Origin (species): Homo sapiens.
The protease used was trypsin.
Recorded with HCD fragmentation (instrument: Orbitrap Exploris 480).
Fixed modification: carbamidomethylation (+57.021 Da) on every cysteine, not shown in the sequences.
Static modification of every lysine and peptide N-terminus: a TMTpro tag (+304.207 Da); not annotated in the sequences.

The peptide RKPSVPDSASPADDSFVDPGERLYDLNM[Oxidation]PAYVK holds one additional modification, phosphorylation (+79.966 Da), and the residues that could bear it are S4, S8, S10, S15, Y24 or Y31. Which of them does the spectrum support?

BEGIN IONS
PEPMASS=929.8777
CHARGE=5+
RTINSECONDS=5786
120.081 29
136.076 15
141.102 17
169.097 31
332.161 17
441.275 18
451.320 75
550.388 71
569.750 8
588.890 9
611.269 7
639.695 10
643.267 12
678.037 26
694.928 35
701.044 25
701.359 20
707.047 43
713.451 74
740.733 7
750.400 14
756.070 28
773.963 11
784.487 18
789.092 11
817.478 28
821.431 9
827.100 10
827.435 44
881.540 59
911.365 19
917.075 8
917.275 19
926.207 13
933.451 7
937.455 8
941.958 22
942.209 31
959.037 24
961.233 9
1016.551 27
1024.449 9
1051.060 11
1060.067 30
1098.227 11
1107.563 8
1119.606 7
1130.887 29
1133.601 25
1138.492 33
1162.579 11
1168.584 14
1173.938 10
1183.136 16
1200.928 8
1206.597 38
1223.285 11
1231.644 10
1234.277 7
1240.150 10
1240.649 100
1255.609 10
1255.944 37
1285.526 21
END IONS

Position of the modification: Y24. Written out: RKPSVPDSASPADDSFVDPGERLY[Phospho]DLNM[Oxidation]PAYVK. The modification must be on Y24, not on Y31, to fit y3 at 713.451, y5 at 881.540 and b27(3+) at 1206.597. Compatible with b15(3+) at 707.047, b18(3+) at 827.435 and b18(2+) at 1240.649: Y24. Not compatible: S15. A modification at Y24 accounts for b15(3+) at 707.047, b18(3+) at 827.435 and b18(2+) at 1240.649, whereas one at S10 does not.

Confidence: 98%
Peak assignments:
1240.649 b18(2+)
451.320 y1
713.451 y3
550.388 y2
881.540 y5
827.435 b18(3+)
707.047 b15(3+)
1206.597 b27(3+)
1255.944 b28(3+)+i
694.928 b7(2+)
169.097 internal PA
1060.067 b15(2+)
120.081 immonium F
1130.887 b25(3+)
756.070 b16(3+)
817.478 b10(2+)
1016.551 b14(2+)
678.037 b14(3+)
1133.601 b16(2+)
959.037 b13(2+)
917.275 parent-64(5+)+i
441.275 y5(2+)
784.487 y4
141.102 internal PA-28
332.161 internal PAY
1183.136 b17(2+)
136.076 immonium Y
1168.584 b26(3+)
773.963 b9(2+)
1051.060 b15-18(2+)
789.092 b17(3+)
1255.609 b28(3+)
639.695 b13(3+)
1231.644 b18-18(2+)
588.890 b5(2+)
917.075 parent-64(5+)